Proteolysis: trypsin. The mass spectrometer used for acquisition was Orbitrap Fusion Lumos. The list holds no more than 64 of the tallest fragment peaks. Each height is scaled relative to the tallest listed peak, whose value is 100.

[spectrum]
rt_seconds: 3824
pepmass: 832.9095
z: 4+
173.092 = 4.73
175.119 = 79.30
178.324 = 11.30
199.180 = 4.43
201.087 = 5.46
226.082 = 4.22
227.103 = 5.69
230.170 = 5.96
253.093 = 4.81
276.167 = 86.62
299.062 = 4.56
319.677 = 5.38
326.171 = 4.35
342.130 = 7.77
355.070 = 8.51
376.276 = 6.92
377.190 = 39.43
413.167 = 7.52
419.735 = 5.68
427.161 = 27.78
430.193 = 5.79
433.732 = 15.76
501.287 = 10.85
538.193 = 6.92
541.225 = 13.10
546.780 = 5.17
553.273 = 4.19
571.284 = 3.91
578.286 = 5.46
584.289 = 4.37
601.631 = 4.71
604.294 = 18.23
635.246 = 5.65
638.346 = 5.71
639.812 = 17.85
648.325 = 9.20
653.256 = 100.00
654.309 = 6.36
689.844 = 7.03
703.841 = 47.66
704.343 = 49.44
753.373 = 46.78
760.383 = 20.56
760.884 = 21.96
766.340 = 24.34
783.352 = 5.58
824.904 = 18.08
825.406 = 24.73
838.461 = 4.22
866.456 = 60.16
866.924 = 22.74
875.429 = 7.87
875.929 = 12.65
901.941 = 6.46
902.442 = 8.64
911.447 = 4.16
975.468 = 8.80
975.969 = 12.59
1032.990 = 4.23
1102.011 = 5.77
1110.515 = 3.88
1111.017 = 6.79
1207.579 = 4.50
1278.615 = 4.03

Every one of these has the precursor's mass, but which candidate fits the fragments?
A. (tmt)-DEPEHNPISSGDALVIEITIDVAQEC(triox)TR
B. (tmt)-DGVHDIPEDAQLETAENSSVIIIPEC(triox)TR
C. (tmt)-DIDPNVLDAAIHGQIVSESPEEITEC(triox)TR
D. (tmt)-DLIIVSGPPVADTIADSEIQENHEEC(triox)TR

(B)

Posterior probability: 90%
Ions assigned:
y1: 175.119
y2: 276.167
y3: 427.161
y5: 653.256
y6: 766.340
b3: 501.287
b4: 638.346
b4++: 319.677
b5: 753.373
b5++: 377.190
b6: 866.456
b6++: 433.732
b8++: 546.780
b9: 1207.579
b9++: 604.294
b10: 1278.615
b10++: 639.812
b11++: 703.841
b12++: 760.383
b13++: 824.904
b14++: 875.429
b16++: 975.468
y4-H2O: 538.193
y5-H2O: 635.246
b15-H2O++: 901.941
b15-NH3++: 902.442
b19-H2O++: 1110.515
b19-NH3++: 1111.017
a6: 838.461
int TA: 173.092
int AE: 201.087
int PE: 227.103
int HD: 253.093
int DIP: 326.171
int PED: 342.130
int PEDA: 413.167
int PEDAQ: 541.225
int PEDAQL: 654.309
tag ion: 230.170
b11++ M+1: 704.343
b12++ M+1: 760.884
b13++ M+1: 825.406
b14++ M+1: 875.929
b16++ M+1: 975.969